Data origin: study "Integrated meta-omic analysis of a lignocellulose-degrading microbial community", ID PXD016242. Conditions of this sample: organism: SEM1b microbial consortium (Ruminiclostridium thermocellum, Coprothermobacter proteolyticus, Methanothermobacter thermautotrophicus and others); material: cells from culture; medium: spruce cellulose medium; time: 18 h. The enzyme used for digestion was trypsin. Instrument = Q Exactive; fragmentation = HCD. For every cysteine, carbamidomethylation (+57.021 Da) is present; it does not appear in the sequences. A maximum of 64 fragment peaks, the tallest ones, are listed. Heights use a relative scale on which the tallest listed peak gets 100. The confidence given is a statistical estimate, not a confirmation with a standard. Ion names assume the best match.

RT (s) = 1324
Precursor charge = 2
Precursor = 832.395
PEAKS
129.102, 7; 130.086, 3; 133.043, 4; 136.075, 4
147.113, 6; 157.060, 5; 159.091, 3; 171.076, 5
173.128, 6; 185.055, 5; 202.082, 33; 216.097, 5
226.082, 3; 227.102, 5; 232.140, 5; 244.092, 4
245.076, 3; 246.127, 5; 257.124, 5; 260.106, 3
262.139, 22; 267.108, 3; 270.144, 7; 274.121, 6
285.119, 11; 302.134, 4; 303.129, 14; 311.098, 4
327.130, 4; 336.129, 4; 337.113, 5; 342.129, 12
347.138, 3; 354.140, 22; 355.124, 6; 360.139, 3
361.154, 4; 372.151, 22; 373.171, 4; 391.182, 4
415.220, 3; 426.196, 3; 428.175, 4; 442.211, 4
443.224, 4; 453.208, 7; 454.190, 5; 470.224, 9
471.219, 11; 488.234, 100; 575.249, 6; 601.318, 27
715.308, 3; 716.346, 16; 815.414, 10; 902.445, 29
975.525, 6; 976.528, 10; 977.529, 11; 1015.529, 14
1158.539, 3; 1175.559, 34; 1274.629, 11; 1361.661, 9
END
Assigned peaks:
- y4, 488.234
- y10, 1175.559
- b2, 202.082
- y8, 902.445
- y5, 601.318
- y2, 262.139
- b4-H2O, 372.151
- y6, 716.346
- b3, 303.129
- y9, 1015.529
- int(PED), 342.129
- b5-H2O, 471.219
- b3-H2O, 285.119
- y11, 1274.629
- y7, 815.414
- y12, 1361.661
- y4-H2O, 470.224
- y1-H2O, 129.102
- int(CL), 274.121
- y1, 147.113
- int(CL-CO), 246.127
- int(PE), 227.102
- b2-NH3, 185.055
- int(NT), 216.097
- y3, 391.182
- int(SVD), 302.134
- y3-H2O, 373.171
- int(CLS), 361.154
- immonium C(cam), 133.043
- y1-NH3, 130.086
- int(ED), 245.076
- int(SVC), 347.138
- b11-H2O, 1158.539
- int(VC), 260.106
- int(LSVD), 415.220
First choice: SNTSVCLSVDLPEDK
Match confidence: 99%
Not ruled out: none found
Elemental formula: C68H114N18O28S
Monoisotopic mass: 1662.7771 Da
Bond coverage: 13 of 14
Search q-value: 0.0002
Organism: Acetivibrio thermocellus
Neutral mass: 1662.775 Da